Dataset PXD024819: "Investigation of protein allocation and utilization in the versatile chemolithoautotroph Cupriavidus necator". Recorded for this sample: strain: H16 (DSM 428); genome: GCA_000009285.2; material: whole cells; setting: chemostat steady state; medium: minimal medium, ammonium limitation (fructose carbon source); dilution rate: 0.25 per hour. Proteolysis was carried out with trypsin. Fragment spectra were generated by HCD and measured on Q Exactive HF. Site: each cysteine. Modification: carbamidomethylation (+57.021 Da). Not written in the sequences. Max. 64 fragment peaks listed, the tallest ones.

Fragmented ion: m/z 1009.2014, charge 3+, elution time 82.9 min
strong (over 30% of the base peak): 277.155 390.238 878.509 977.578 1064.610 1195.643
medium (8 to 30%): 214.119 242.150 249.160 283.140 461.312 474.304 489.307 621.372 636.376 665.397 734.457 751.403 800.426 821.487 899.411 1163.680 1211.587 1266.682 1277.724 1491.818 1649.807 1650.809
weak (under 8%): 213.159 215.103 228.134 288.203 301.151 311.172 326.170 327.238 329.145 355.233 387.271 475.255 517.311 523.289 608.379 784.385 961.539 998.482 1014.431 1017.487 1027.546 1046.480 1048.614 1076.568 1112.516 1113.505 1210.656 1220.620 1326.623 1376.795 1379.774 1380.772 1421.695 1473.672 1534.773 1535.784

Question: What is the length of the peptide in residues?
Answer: Residues: 28.

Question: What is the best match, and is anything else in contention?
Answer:
1. YLLVFDPLDGSSNIDVNVSVGSIFSVLR [secure, 99%]

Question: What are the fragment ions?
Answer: 288.203 y2, 387.271 y3, 474.304 y4, 621.372 y5, 734.457 y6, 821.487 y7, 878.509 y8, 977.578 y9, 1064.610 y10, 1163.680 y11, 1277.724 y12, 1376.795 y13, 1491.818 y14, 277.155 b2, 390.238 b3, 489.307 b4, 636.376 b5, 751.403 b6, 961.539 b8, 1076.568 b9, 1220.620 b11, 1421.695 b13, 1534.773 b14, 1649.807 b15, 249.160 a2, 461.312 a4, 608.379 a5, 213.159 int(LV), 214.119 int(VN), 215.103 int(DV), 228.134 int(NI), 283.140 int(NVS-H2O), 301.151 int(NVS), 326.170 int(DPL), 329.145 int(DVN), 475.255 int(LVFD), 1535.784 b14 13C, 1650.809 b15 13C

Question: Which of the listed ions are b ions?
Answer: b2, b3, b4, b5, b6, b8, b9, b11, b13, b14 and b15.